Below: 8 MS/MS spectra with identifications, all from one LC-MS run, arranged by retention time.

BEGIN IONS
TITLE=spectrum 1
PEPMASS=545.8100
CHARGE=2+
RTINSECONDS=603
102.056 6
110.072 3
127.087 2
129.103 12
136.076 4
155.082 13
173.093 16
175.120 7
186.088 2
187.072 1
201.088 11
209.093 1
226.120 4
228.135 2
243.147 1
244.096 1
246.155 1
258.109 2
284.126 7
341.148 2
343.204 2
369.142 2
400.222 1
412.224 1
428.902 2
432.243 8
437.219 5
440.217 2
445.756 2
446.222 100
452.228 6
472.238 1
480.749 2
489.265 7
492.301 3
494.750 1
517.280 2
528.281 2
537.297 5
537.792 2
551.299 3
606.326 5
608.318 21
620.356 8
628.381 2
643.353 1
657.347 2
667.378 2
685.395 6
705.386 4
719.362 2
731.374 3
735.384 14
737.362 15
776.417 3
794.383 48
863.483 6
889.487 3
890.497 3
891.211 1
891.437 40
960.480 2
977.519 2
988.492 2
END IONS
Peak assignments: 175.120 [y1], 228.135 [b2], 246.155 [y2], 432.243 [y7^2+], 480.749 [y8-NH3^2+], 489.265 [y8^2+], 492.301 [y4], 537.297 [precursor-NH3^2+], 620.356 [y5], 735.384 [y6], 863.483 [y7], 977.519 [y8]
Possible sequences:
1. LNKDQFVAR (confidence 0.90)
Modifications: none
Organism: Acididesulfobacillus acetoxydans
Order not shown by the fragments: F6-V7
Probable co-eluting peptide: AEPGEGVNYR [z=2] - 201.088 [b2], 452.228 [y3], 551.299 [y4], 608.318 [y5], 737.362 [y6], 794.383 [y7], 891.437 [y8]

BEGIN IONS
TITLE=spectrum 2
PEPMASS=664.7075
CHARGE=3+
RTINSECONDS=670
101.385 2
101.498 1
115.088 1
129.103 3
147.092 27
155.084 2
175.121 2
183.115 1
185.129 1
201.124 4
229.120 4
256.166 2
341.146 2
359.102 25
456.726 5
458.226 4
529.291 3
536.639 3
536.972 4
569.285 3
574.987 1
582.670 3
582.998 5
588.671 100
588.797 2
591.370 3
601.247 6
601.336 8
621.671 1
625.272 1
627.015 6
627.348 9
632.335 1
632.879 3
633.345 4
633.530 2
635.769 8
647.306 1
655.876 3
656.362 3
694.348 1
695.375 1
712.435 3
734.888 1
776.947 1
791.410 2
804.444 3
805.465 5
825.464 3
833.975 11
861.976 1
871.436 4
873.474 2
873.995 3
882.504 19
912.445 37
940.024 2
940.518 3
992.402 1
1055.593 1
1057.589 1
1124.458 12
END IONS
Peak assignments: 175.121 [y1], 201.124 [a2], 229.120 [b2], 341.146 [internal PGGE], 588.671 [y16^3+], 591.370 [y10^2+], 627.015 [y17^3+], 627.348 [y17^3+ iso1], 695.375 [b13-NH3^2+], 712.435 [y12^2+], 776.947 [y13^2+], 805.465 [y14^2+], 825.464 [y15-NH3^2+], 833.975 [y15^2+], 873.995 [y16-NH3^2+], 882.504 [y16^2+], 912.445 [b9], 940.024 [y17^2+], 940.518 [y17^2+ iso1]
Possible sequences:
1. IDPGGEIETRPIKGTRPR (confidence 0.99)
Modifications: none
Organism: Acididesulfobacillus acetoxydans
Order not shown by the fragments: I7-E8, R10-P17

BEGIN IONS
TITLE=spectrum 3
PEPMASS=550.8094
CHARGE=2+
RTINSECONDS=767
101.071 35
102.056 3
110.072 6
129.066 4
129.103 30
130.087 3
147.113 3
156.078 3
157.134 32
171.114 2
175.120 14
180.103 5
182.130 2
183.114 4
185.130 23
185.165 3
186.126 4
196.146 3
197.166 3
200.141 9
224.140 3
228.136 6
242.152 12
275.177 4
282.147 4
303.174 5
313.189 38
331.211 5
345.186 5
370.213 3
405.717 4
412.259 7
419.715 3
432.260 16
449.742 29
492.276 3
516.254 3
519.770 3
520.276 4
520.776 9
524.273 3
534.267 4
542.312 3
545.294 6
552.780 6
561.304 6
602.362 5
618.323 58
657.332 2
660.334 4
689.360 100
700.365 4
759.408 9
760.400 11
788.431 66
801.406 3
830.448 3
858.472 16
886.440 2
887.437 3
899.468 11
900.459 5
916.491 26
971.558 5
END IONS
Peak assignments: 101.071 [Imm-Q], 102.056 [Imm-E], 129.066 [internal AG], 157.134 [a2], 171.114 [internal VA], 175.120 [y1], 185.130 [b2], 200.141 [internal QV-CO], 228.136 [internal QV], 242.152 [internal LQ], 313.189 [b3], 331.211 [y3], 345.186 [y7^2+], 412.259 [b4], 432.260 [y4], 449.742 [y9-H2O^2+], 561.304 [y5], 618.323 [y6], 689.360 [y7], 788.431 [y8], 899.468 [y9-NH3], 916.491 [y9]
Possible sequences:
1. ALQVAGETGVR (confidence 0.99)
Modifications: none
Organism: Acididesulfobacillus acetoxydans
Order not shown by the fragments: A1-L2, G9-V10

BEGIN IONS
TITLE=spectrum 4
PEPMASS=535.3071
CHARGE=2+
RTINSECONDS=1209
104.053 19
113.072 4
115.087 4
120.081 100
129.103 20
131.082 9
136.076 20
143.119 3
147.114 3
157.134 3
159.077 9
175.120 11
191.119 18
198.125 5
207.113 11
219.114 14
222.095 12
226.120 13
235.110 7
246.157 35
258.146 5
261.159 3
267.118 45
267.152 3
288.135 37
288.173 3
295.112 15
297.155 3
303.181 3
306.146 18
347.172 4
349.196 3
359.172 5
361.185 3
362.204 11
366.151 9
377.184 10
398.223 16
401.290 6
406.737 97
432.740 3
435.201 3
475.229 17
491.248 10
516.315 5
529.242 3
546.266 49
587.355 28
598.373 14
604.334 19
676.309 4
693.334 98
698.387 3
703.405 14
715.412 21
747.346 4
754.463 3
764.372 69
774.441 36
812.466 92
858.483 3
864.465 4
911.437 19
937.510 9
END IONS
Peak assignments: 175.120 [y1], 258.146 [b3], 297.155 [internal PQA], 398.223 [y7-NH3^2+], 401.290 [y3], 406.737 [y7^2+], 516.315 [y4], 587.355 [y5], 698.387 [y6-NH3], 715.412 [y6], 812.466 [y7]
Possible sequences:
1. SGIPQADIIR (confidence 0.99)
Modifications: none
Organism: Acididesulfobacillus acetoxydans
Order not shown by the fragments: S1-I3
Probable co-eluting peptide: ASFAFANDAR [z=2] - 159.077 [b2], 246.157 [y2], 306.146 [b3], 361.185 [y3], 377.184 [b4], 475.229 [y4], 546.266 [y5], 693.334 [y6], 764.372 [y7], 911.437 [y8]

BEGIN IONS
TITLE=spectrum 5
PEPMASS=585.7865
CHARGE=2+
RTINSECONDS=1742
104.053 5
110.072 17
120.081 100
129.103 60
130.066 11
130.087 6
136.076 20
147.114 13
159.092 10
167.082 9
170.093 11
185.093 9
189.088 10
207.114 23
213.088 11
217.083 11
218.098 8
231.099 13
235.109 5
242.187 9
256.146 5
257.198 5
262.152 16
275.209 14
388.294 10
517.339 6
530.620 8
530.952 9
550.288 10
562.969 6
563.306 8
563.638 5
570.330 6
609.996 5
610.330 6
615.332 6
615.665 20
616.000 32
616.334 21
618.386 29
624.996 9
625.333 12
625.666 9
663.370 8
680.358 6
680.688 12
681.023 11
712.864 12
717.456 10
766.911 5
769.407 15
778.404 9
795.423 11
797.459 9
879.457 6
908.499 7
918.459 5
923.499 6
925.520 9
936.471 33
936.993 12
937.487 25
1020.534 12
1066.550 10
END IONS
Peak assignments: 104.053 [Imm-M], 136.076 [Imm-Y], 207.114 [a2], 235.109 [b2], 550.288 [y4], 663.370 [y5], 778.404 [y6], 879.457 [y7], 918.459 [y8-H2O], 936.471 [y8]
Possible sequences:
1. AYGTDILMMR (confidence 0.90)
Modifications: none
Organism: Acididesulfobacillus acetoxydans
Order not shown by the fragments: A1-Y2, L7-R10

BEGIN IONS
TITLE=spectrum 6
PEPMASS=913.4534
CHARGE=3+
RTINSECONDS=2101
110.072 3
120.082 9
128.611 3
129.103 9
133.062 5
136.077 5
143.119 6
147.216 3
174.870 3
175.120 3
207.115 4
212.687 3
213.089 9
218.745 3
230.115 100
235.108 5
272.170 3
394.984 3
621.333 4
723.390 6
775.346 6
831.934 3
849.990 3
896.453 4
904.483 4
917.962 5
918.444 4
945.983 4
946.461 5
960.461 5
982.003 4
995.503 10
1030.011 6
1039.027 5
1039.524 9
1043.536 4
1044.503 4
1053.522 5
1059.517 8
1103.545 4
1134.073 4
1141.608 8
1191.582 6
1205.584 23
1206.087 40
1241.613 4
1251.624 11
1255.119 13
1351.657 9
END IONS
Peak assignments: 120.082 [Imm-F], 133.062 [y1], 136.077 [Imm-Y], 207.115 [internal SF-CO], 213.089 [y2-NH3], 230.115 [y2], 235.108 [internal SF], 775.346 [b7], 960.461 [b9], 995.503 [b20^2+], 1030.011 [b21-H2O^2+], 1039.027 [b21^2+], 1039.524 [b21^2+ iso1], 1103.545 [b22-H2O^2+], 1205.584 [b24^2+], 1206.087 [b24^2+ iso1], 1255.119 [b25^2+], 1351.657 [b12]
Possible sequences:
1. GGPEYRDGKLMFPGGTGLGVSFADVPN (confidence 0.90)
Modifications: none
Organism: Acididesulfobacillus acetoxydans
Order not shown by the fragments: G1-D7, G8-K9, L10-F12, P13-V20, F22-D24

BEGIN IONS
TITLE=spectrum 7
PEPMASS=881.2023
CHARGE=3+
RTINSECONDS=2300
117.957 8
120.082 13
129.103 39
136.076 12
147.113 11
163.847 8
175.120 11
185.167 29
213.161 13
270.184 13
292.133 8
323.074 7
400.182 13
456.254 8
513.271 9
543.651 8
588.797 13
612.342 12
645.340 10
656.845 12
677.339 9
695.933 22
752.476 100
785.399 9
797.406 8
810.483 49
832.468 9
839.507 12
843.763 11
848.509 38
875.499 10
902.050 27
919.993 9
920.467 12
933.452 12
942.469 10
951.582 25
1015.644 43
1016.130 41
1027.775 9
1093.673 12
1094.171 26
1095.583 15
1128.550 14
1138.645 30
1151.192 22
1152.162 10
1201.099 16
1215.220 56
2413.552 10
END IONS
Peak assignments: 175.120 [y1], 185.167 [a2], 213.161 [b2], 270.184 [b3], 456.254 [b5], 513.271 [b6], 612.342 [b7], 695.933 [y12^2+], 752.476 [y13^2+], 810.483 [y23^3+], 839.507 [b9], 902.050 [y16^2+], 951.582 [y17^2+], 1015.644 [y18^2+], 1093.673 [y20^2+], 1094.171 [y20^2+ iso1], 1138.645 [b12], 1151.192 [y21^2+], 1215.220 [y23^2+]
Possible sequences:
1. VIGADGVKVLADLPPREVLLAQVLR (confidence 0.90)
Modifications: none
Organism: Acididesulfobacillus acetoxydans
Order not shown by the fragments: V1-I2, L10-D12, P14-L24

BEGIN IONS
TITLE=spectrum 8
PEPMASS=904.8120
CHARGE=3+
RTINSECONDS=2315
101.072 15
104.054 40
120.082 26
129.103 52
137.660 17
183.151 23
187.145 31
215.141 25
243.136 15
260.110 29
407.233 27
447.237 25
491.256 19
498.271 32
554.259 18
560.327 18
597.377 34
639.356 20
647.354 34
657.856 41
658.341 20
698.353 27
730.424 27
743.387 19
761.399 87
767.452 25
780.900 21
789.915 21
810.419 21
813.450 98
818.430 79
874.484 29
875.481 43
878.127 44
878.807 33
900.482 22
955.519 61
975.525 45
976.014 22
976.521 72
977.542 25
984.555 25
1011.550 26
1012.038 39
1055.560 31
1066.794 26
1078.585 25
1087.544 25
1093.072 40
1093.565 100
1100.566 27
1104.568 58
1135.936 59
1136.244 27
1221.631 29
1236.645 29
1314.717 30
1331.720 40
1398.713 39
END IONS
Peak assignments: 447.237 [y4], 560.327 [y5], 597.377 [b6], 647.354 [y6], 657.856 [y12^2+], 743.387 [y7-H2O], 761.399 [y7], 874.484 [y8], 975.525 [y9], 976.521 [b19^2+], 1087.544 [y10-NH3], 1104.568 [y10], 1314.717 [y12], 1398.713 [b14]
Possible sequences:
1. KLGANIGINSSLDDPIETLNSLTNGR (confidence 0.90)
Modifications: none
Organism: Acididesulfobacillus acetoxydans
Order not shown by the fragments: K1-I6, G7-D14, P15-I16, T23-R26

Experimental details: The sample originates from Acididesulfobacillus acetoxydans. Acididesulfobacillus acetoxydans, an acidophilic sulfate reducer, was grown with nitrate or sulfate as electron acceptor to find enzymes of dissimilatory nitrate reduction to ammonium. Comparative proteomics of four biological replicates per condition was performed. Sample details: strain: DSM 29876; material: cells; medium: anoxic basal medium with glycerol and yeast extract; time: mid-exponential phase; treatment: sulfate as electron acceptor (20 mM sulfate). Enzyme: trypsin. Instrument used: Orbitrap Exploris 480. Fragmentation used: HCD.